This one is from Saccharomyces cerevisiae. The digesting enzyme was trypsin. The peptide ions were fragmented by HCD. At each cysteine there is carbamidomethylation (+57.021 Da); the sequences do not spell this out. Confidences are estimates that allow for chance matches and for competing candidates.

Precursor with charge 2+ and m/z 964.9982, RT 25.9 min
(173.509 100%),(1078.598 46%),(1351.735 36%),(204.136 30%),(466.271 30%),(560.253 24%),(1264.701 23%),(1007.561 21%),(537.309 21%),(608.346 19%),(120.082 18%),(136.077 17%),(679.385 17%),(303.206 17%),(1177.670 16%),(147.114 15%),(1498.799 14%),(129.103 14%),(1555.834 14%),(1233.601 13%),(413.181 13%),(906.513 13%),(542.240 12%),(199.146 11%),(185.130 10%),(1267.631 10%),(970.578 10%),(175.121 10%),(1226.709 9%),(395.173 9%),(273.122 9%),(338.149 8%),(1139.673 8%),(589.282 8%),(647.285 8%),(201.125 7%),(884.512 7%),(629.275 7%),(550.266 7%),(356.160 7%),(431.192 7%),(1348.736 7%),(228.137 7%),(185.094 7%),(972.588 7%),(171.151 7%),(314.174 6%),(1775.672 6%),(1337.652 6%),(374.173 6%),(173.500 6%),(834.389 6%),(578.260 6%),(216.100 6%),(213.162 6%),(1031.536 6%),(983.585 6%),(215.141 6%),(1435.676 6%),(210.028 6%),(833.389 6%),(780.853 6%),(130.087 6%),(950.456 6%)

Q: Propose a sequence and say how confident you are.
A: GGGTTGFSSVATNLAAAYVGK (0.99)

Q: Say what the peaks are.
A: 120.082 immonium F; 129.103 y(1)-18; 130.087 y(1)-17; 136.077 immonium Y; 147.114 y(1); 185.130 int. LA; 204.136 y(2); 216.100 int. TN; 228.137 int. NL; 273.122 b(4); 303.206 y(3); 356.160 b(5)-18; 374.173 b(5); 413.181 b(6)-18; 431.192 b(6); 466.271 y(4); 537.309 y(5); 550.266 a(7); 560.253 b(7)-18; 578.260 b(7); 608.346 y(6); 647.285 b(8)-18; 679.385 y(7); 833.389 b(10)-18; 906.513 y(9); 1007.561 y(10); 1078.598 y(11); 1177.670 y(12); 1264.701 y(13); 1351.735 y(14); 1498.799 y(15); 1555.834 y(16)

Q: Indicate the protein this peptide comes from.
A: Phosphoserine aminotransferase (SER1, P33330), residues 78 to 98.